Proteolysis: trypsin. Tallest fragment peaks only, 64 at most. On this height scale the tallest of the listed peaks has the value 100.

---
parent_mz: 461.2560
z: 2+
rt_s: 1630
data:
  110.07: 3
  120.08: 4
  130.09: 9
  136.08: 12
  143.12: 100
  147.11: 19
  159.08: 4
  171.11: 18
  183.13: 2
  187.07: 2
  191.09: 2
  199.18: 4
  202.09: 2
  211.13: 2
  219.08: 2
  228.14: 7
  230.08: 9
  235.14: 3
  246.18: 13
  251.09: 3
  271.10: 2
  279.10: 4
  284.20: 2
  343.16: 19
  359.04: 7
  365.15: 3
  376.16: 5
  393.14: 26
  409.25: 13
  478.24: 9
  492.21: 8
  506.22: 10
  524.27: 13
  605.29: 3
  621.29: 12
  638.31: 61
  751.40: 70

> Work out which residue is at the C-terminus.
It is lysine (K).

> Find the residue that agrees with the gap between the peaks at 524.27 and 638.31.
Observed 114.04, residue mass 114.04, matched to asparagine (N).

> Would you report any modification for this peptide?
Modifications to report: none.

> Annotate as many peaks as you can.
147.11 y1, 246.18 y2, 409.25 y3, 524.27 y4, 638.31 y5, 751.40 y6, 171.11 b2, 284.20 b3, 130.09 y1-17, 621.29 y5-17, 143.12 a2, 230.08 int ND, 279.10 int DY, 393.14 int NDY, 492.21 int NDYV, 506.22 int INDY, 136.08 immonium Y

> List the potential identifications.
1. GLINDYVK - 99%

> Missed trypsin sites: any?
No missed cleavages.